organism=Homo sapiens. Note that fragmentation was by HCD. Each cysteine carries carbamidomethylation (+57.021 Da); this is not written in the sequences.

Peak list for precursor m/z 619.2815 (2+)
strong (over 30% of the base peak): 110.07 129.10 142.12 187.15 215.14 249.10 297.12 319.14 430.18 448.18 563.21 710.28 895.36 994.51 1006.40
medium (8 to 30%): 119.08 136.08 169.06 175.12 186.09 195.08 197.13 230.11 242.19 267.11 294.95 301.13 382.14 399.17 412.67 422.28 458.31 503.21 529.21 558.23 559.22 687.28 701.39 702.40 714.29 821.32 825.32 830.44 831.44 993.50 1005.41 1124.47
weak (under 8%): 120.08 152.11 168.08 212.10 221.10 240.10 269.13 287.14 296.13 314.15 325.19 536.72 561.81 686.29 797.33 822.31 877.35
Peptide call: ITQGQFDEHY
Estimated probability: 99%
Explained intensity: 58%; Bond coverage: 7 of 9; Protein: Creatine kinase S-type, mitochondrial (CKMT2, P17540); Protein's organism: Homo sapiens; Observed mass: 1236.548 Da; Stretches of unproven order: G4-Q5, H9-Y10
Peak labels: 110.07 is imm(H), 120.08 is imm(F), 136.08 is imm(Y), 186.09 is internal QG, 187.15 is a2, 197.13 is b2-H2O, 212.10 is internal TQ-H2O, 215.14 is b2, 230.11 is internal TQ, 249.10 is internal EH-H2O, 267.11 is internal EH, 269.13 is internal TQG-H2O, 287.14 is internal TQG, 301.13 is y2-H2O, 314.15 is internal QGQ, 319.14 is y2, 325.19 is b3-H2O, 382.14 is internal DEH, 430.18 is y3-H2O, 448.18 is y3, 503.21 is y8-H2O^2+, 529.21 is internal FDEH, 563.21 is y4, 710.28 is y5, 821.32 is y6-NH3, 877.35 is y7-H2O, 895.36 is y7, 1005.41 is y8-H2O, 1006.40 is y8-NH3, 1124.47 is y9